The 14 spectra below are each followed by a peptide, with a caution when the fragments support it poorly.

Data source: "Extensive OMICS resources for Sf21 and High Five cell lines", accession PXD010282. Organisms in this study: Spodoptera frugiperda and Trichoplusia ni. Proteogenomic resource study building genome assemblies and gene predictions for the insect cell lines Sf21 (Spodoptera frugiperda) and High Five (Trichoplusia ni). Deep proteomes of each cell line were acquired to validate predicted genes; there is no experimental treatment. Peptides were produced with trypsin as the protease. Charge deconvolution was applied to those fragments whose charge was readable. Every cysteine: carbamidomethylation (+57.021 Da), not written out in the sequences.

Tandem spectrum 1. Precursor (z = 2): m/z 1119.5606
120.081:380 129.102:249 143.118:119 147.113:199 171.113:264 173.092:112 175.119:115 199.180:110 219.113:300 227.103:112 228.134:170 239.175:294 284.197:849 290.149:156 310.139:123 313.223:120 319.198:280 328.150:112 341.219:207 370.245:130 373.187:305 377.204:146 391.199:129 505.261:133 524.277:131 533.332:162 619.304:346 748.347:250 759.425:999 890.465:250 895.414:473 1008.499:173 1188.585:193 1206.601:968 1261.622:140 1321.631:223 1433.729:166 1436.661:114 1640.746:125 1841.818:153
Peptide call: FAATVDSITAEELMPETITAK (prob. 99%)
Annotation: {"759.425": "y7", "120.081": "imm F", "373.187": "b4-H2O", "219.113": "b2", "319.198": "y3", "890.465": "y8", "129.102": "y1-H2O", "147.113": "y1", "1433.729": "y13", "533.332": "y5", "290.149": "b3", "391.199": "b4", "310.139": "internal-PET-H2O", "328.150": "internal-PET"}

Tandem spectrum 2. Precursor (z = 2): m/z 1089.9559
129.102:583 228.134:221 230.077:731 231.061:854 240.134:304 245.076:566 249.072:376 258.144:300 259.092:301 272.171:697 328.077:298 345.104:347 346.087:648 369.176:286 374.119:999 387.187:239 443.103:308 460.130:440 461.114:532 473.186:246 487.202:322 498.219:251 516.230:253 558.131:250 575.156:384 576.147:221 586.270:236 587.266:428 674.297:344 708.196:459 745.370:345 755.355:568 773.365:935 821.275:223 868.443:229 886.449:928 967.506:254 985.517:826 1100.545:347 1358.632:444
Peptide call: KEEEASVLVDEEINDDDDD (prob. 95%)
Annotation: {"374.119": "internal-DEE", "773.365": "b7", "886.449": "b8", "231.061": "y2-H2O", "985.517": "b9", "230.077": "internal-ND", "346.087": "y3-H2O", "755.355": "b7-H2O", "245.076": "internal-DE", "461.114": "y4-H2O", "708.196": "y6", "1358.632": "b12", "460.130": "internal-NDDD", "587.266": "b5", "249.072": "y2", "1100.545": "b10", "345.104": "internal-NDD", "745.370": "a7", "674.297": "b6", "487.202": "internal-DEEI", "240.134": "b2-H2O", "259.092": "internal-EE", "258.144": "b2", "369.176": "b3-H2O", "967.506": "b9-H2O", "516.230": "b4", "498.219": "b4-H2O", "473.186": "internal-VDEE", "387.187": "b3", "868.443": "b8-H2O", "821.275": "y7", "576.147": "y5-H2O", "228.134": "internal-IN"}

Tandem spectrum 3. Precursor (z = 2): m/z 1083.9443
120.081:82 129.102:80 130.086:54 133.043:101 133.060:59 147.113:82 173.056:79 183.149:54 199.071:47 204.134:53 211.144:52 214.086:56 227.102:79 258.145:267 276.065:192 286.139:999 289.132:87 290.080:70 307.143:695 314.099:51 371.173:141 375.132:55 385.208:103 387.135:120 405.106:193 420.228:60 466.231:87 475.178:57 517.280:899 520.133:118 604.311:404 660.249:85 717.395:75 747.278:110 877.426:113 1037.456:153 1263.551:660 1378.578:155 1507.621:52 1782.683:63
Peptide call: DGLVDCEDPECCLSPICK (prob. 99%)
Annotation: {"286.139": "b3", "517.280": "y4", "307.143": "y2", "1263.551": "y10", "604.311": "y5", "258.145": "a3", "405.106": "internal-DCE", "276.065": "internal-DC", "1378.578": "y11", "1037.456": "y8", "371.173": "internal-PIC", "387.135": "internal-PEC", "520.133": "internal-DCED", "877.426": "y7", "747.278": "internal-PECCLS", "385.208": "b4", "133.043": "imm C(cam)", "289.132": "y2-H2O", "660.249": "internal-PECCL", "147.113": "y1", "129.102": "y1-H2O", "173.056": "b2", "227.102": "internal-PE", "717.395": "y6", "290.080": "internal-CE", "1782.683": "y14", "420.228": "y3", "375.132": "internal-VDC", "183.149": "internal-PI-CO", "130.086": "y1-NH3", "211.144": "internal-PI", "1507.621": "y12"}

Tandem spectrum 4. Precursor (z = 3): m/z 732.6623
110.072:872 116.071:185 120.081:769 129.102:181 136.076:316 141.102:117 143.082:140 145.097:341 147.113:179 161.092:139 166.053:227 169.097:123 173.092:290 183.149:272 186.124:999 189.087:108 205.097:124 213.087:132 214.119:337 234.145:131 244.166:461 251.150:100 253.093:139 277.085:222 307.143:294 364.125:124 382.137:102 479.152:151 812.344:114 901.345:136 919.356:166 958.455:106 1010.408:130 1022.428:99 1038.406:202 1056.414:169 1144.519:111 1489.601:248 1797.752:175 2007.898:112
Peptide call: STPLNCLTCRDDEDVLCK (prob. 60%); else anything else (prob. 40%)
Annotation: {"307.143": "y2", "129.102": "y1-H2O", "147.113": "y1", "1797.752": "y14", "161.092": "a2", "2007.898": "y16", "189.087": "b2"}

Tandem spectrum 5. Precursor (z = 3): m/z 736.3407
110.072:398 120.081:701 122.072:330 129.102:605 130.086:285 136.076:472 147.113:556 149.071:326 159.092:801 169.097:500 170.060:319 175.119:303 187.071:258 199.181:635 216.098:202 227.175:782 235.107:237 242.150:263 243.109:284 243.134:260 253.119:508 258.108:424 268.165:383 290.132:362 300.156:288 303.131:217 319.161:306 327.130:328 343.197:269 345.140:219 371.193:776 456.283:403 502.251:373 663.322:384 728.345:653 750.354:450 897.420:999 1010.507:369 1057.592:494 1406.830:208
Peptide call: WMEGTVAYAESHDQALVGDK (prob. 60%); else anything else (prob. 40%)
Annotation: {"159.092": "imm W", "129.102": "y1-H2O", "147.113": "y1", "136.076": "imm Y", "110.072": "imm H", "290.132": "a2", "319.161": "y3", "130.086": "y1-NH3"}

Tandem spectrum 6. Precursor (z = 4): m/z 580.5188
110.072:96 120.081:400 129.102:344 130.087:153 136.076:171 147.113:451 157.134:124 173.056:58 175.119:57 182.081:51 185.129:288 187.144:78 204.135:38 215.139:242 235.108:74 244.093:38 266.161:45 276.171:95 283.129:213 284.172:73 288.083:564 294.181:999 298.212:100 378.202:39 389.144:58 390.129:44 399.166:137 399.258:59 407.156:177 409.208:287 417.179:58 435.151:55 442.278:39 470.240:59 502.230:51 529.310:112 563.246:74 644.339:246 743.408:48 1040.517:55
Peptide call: QDYGPTTSSENVYEHVLDHK (prob. 90%)
Annotation: {"147.113": "y1", "129.102": "y1-H2O", "407.156": "b3", "136.076": "imm Y", "130.087": "y1-NH3", "110.072": "imm H", "284.172": "y2", "389.144": "b3-H2O", "1040.517": "y8", "266.161": "y2-H2O", "390.129": "b3-NH3", "244.093": "b2"}

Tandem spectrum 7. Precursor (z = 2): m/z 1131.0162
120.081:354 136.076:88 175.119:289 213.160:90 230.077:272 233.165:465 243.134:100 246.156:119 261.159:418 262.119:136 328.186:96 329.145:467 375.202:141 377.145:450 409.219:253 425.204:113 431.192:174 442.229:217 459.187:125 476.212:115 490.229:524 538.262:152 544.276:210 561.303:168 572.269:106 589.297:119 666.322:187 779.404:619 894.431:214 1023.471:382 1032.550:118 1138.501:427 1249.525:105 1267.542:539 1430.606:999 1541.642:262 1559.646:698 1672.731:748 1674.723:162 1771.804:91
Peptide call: LFNDVLEYEDEDLQEYAR (prob. 99%)
Annotation: {"1430.606": "y11", "1672.731": "y13", "1559.646": "y12", "779.404": "y6", "1267.542": "y10", "490.229": "b4", "329.145": "internal-NDV", "233.165": "a2", "377.145": "internal-FND", "1138.501": "y9", "261.159": "b2", "1023.471": "y8", "120.081": "imm F", "175.119": "y1", "230.077": "internal-ND", "1541.642": "y12-H2O", "409.219": "y3", "442.229": "internal-NDVL", "894.431": "y7", "666.322": "y5", "561.303": "a5", "538.262": "y4", "375.202": "b3", "262.119": "internal-FN", "589.297": "b5", "246.156": "y2", "476.212": "internal-FNDV", "572.269": "b5-NH3", "1249.525": "y10-H2O", "243.134": "internal-LE", "328.186": "internal-DVL", "1771.804": "y14", "213.160": "internal-VL", "136.076": "imm Y"}

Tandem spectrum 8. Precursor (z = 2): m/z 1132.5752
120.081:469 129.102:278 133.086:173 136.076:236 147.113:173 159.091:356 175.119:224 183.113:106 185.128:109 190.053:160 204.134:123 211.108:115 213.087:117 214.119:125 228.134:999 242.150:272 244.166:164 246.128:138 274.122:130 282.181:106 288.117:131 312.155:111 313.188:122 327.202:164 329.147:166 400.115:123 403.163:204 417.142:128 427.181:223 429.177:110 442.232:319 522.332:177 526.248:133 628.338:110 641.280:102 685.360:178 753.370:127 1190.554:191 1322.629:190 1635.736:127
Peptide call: LNVDPDVDVKYFASEAIAGIAG (prob. 60%); else anything else (prob. 40%)
Annotation: {"228.134": "b2", "120.081": "imm F", "442.232": "b4", "242.150": "y3-H2O", "136.076": "imm Y", "427.181": "internal-VDPD", "329.147": "internal-NVD", "327.202": "b3", "526.248": "internal-PDVDV", "288.117": "internal-ASE", "753.370": "b7", "313.188": "internal-AIAG", "211.108": "b2-NH3", "312.155": "internal-VDP"}

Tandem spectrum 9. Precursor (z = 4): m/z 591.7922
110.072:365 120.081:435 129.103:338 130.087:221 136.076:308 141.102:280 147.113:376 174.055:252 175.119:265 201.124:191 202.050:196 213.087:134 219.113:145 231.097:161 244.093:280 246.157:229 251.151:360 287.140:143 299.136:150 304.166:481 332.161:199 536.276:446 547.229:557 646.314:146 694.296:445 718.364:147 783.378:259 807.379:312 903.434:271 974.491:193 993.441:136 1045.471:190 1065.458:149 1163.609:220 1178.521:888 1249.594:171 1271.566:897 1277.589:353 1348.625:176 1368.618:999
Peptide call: LHEFEAHEANVAIGQELEAEK (prob. 90%)
Annotation: {"1178.521": "b10", "120.081": "imm F", "147.113": "y1", "110.072": "imm H", "251.151": "b2", "1277.589": "b11", "129.103": "y1-H2O", "903.434": "y8", "130.087": "y1-NH3", "1348.625": "b12", "1249.594": "a11", "718.364": "y6", "993.441": "b8"}

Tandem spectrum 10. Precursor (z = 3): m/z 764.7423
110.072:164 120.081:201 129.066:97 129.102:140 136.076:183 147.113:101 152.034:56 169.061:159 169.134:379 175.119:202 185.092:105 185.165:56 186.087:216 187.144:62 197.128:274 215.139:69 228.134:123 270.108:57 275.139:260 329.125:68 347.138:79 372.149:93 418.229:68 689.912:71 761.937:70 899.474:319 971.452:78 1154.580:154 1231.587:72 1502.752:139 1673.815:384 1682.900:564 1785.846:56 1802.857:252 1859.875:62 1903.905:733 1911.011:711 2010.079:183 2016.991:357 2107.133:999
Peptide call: GQPVLDCGSPIRIPVGAETLGR (prob. 90%)
Annotation: {"2107.133": "y20", "1911.011": "y18", "1682.900": "y16", "169.134": "internal-PV-CO", "899.474": "y17++", "197.128": "internal-PV", "186.087": "b2", "175.119": "y1", "2010.079": "y19", "169.061": "b2-NH3", "228.134": "internal-VGA", "185.092": "internal-SP", "129.066": "internal-GA", "689.912": "y13++", "761.937": "y15++", "215.139": "internal-TL", "187.144": "internal-TL-CO"}

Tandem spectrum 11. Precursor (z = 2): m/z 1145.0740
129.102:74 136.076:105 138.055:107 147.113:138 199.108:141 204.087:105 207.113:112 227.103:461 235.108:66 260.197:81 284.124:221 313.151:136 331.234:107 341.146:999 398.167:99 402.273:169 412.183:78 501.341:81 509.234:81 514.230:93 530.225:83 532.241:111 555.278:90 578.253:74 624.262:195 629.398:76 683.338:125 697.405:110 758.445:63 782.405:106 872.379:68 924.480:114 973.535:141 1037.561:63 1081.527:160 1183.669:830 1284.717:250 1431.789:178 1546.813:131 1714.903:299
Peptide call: AYPENPADFTPLSQEQVAAIK (prob. 99%)
Annotation: {"341.146": "internal-PEN", "1183.669": "y11", "227.103": "internal-PE", "1714.903": "y16", "1284.717": "y12", "284.124": "internal-PAD", "624.262": "internal-PENPAD", "1431.789": "y13", "402.273": "y4", "973.535": "y9", "199.108": "internal-TP", "147.113": "y1", "1546.813": "y14", "683.338": "internal-PLSQEQ", "207.113": "a2", "532.241": "internal-PADFT", "331.234": "y3", "136.076": "imm Y", "398.167": "internal-NPAD", "555.278": "internal-PLSQE", "260.197": "y2", "501.341": "y5", "509.234": "internal-PENPA", "412.183": "internal-ENPA", "629.398": "y6", "129.102": "y1-H2O", "235.108": "b2", "758.445": "y7"}

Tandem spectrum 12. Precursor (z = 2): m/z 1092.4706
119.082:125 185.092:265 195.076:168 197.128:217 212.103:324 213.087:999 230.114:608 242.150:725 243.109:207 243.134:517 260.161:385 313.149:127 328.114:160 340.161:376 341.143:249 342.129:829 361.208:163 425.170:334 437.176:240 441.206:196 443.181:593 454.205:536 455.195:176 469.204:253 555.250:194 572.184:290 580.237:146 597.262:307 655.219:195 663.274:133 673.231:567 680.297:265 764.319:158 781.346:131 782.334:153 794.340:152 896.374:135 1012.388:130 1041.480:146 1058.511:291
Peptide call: DDPDETPNQNPENQQTTQI (prob. 90%)
Annotation: {"342.129": "internal-PDE", "242.150": "y2-H2O", "443.181": "internal-PDET", "673.231": "b6", "454.205": "internal-PNQN", "243.134": "y2-NH3", "260.161": "y2", "340.161": "internal-PNQ", "597.262": "internal-PENQQ", "1058.511": "y9", "572.184": "b5", "680.297": "internal-PNQNPE", "469.204": "internal-QNPE", "341.143": "internal-NPE", "441.206": "internal-TPNQ", "655.219": "b6-H2O", "361.208": "y3", "328.114": "b3", "1041.480": "y9-NH3", "1012.388": "b9", "313.149": "internal-TPN"}

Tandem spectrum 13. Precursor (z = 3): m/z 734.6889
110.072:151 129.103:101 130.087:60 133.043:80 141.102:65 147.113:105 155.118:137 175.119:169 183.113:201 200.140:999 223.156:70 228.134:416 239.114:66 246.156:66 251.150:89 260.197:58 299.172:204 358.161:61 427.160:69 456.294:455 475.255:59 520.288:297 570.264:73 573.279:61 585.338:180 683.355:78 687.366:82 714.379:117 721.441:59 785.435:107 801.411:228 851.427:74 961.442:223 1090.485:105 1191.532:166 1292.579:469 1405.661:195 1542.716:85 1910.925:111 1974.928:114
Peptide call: NLALM[+15.9949]THITTECSEEPIAR (prob. 99%)
Annotation: {"200.140": "a2", "1292.579": "y11", "456.294": "y4", "228.134": "b2", "801.411": "y7", "961.442": "y8", "299.172": "b3", "1405.661": "y12", "585.338": "y5", "175.119": "y1", "1191.532": "y10", "110.072": "imm H", "714.379": "y6", "1974.928": "y17", "1910.925": "y17-CH4SO", "1090.485": "y9", "251.150": "internal-HI", "1542.716": "y13", "133.043": "imm C(cam)", "223.156": "internal-HI-CO", "246.156": "y2", "239.114": "internal-TH"}

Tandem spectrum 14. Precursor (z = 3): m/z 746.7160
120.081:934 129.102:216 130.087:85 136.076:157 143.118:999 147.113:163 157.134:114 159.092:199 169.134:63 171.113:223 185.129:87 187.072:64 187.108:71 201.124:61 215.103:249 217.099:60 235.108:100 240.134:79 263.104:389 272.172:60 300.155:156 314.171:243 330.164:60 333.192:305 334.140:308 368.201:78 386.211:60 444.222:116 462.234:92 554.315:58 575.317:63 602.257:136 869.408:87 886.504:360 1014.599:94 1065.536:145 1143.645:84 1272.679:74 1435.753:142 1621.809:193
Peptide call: GIFDAIADYEEKPTLIEWK (prob. 99%)
Annotation: {"143.118": "a2", "120.081": "imm F", "263.104": "internal-FD", "886.504": "y7", "334.140": "internal-FDA", "333.192": "y2", "171.113": "b2", "129.102": "y1-H2O", "159.092": "imm W", "1621.809": "y13", "147.113": "y1", "136.076": "imm Y", "300.155": "internal-DAI", "1435.753": "y11", "444.222": "y3-H2O", "157.134": "internal-AI-CO", "235.108": "internal-FD-CO", "1014.599": "y8", "462.234": "y3", "185.129": "internal-AI", "130.087": "y1-NH3", "1143.645": "y9", "1272.679": "y10", "187.072": "internal-DA", "575.317": "y4", "554.315": "internal-PTLIE"}